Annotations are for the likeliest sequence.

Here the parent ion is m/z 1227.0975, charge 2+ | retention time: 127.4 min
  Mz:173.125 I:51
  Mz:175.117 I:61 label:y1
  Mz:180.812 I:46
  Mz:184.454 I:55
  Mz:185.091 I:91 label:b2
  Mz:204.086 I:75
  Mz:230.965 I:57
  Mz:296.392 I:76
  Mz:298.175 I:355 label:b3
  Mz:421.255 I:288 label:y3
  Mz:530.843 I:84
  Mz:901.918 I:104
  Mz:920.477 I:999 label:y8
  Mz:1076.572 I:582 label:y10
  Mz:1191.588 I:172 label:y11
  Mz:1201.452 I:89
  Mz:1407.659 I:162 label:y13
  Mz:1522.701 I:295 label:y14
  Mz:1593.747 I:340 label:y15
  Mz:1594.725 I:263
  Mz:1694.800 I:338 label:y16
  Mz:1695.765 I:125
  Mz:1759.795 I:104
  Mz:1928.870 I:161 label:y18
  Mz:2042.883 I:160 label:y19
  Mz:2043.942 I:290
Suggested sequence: SPLLNSFTADTDDGVPTSVDFVR
Confidence in the match: almost certain
Molecular formula: C107H165N27O39 | Monoisotopic mass: 2452.1758 Da | Share of listed intensity explained: 74% | Backbone bonds with an ion: 13 of 22 | Organism: Mytilus edulis | Measured neutral mass: 2452.180 Da | Order not fixed by the main ion series: S1-P2, S6-F7, T11-D12, G14-V15, P16-D20, F21-V22

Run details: The origin of the sample is Mytilus edulis. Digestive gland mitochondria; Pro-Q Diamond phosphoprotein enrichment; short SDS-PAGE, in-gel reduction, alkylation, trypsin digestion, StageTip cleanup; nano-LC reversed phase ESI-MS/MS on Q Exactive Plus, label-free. Sample details: material: digestive gland mitochondria; extract: phosphoprotein enrichment; treatment: normoxic control. The protease here was trypsin.